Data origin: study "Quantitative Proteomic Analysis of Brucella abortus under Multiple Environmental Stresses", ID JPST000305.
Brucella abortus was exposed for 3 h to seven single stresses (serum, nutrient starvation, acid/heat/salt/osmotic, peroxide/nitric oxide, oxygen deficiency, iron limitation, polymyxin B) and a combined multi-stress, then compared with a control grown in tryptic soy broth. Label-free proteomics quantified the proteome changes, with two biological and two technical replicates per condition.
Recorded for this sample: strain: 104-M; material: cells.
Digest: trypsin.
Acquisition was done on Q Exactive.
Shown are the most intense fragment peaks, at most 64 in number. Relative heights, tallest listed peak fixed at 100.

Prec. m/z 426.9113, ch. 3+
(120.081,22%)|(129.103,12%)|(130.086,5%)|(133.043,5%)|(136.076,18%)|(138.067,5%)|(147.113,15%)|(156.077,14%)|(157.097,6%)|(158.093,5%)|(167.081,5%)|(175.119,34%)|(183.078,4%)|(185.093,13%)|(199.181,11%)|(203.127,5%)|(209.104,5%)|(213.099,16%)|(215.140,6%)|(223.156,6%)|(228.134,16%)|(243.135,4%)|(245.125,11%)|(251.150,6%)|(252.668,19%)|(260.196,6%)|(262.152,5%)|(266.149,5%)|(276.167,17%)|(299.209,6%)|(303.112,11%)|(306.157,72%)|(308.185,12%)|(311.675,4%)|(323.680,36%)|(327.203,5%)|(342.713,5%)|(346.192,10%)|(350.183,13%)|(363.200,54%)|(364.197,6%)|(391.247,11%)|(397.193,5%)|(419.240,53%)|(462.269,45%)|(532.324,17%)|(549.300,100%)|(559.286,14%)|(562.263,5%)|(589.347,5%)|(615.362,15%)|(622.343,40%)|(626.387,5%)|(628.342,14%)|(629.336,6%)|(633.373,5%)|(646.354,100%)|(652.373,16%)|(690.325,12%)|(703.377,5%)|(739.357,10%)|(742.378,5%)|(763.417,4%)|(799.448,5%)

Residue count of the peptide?
The peptide is 12 residues long.

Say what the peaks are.
int PS-28 at 157.097, y1-17 at 158.093, int PS-18 at 167.081, y1 at 175.119, int PS at 185.093, int AH at 209.104, int LT at 215.140, int HI-28 at 223.156, y2-17 at 245.125, int HI at 251.150, y2 at 262.152, y5-18^2 at 266.149, b3 at 306.157, b6-18^2 at 308.185, y6^2 at 323.680, y3 at 363.200, a4 at 391.247, b4 at 419.240, y4 at 462.269, b5 at 532.324, y5 at 549.300, b6-18 at 615.362, y6-18 at 628.342, b6 at 633.373, y6 at 646.354, b8-18 at 799.448

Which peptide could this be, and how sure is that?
{"PAHILTPSVTSR": "99%"}

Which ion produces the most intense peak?
m/z 549.300 is due to y5, that is, the last 5 residues (SVTSR), charge 1+.